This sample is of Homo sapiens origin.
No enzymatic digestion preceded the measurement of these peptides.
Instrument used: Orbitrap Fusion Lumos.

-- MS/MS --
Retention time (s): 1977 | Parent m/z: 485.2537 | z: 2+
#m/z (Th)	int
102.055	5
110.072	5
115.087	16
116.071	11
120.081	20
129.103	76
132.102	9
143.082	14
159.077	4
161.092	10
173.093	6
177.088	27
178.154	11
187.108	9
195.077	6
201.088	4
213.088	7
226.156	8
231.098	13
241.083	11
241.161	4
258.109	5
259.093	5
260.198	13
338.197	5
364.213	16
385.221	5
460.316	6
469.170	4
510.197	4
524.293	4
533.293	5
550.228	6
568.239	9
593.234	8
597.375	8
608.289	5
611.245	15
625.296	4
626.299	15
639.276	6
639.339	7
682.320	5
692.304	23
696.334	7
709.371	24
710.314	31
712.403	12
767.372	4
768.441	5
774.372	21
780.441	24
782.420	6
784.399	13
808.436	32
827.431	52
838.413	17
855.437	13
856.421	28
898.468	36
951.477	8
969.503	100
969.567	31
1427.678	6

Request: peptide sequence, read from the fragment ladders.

With a charge of 2+, the precursor at m/z 485.2537 amounts to 968.493 Da as a neutral molecule.

y series, read from the C-terminus, starting from water plus a proton (19.018):
y1 132.102: +113.084 = L/I
y2 260.198: +128.096 = K
y4 460.316: +200.118 = a gap that may be L/I + S, or T + V (this step gives no order)
y5 597.375: +137.059 = H
y6 712.403: +115.028 = D
y7 827.431: +115.028 = D
y8 898.468: +71.037 = A
Subtract the last y ion from the whole peptide (MH+): 71.03 = A

Beginning at a proton (1.007), read the b ions from the N-terminus:
b2 143.082: +142.075 = perhaps A + A
b3 258.109: +115.027 = D
b5 510.197: +252.088 = a gap that may be D + H (this step gives no order)
b6 611.245: +101.048 = T
b7 710.314: +99.069 = V
b8 838.413: +128.099 = K
Spacing between the final b ion and MH+ minus water: 113.08 = L/I

Matched to AADDHTVKL, 968.493 Da calc. The ladders do not distinguish L from I.

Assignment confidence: 99%
Annotated peaks: 110.072 imm H | 115.087 a2 | 132.102 y1 | 143.082 b2 | 258.109 b3 | 260.198 y2 | 460.316 y4 | 469.170 internal-DDHT | 510.197 b5 | 593.234 b6-H2O | 597.375 y5 | 611.245 b6 | 682.320 a7 | 692.304 b7-H2O | 710.314 b7 | 712.403 y6 | 827.431 y7 | 838.413 b8 | 898.468 y8 | 969.503 precursor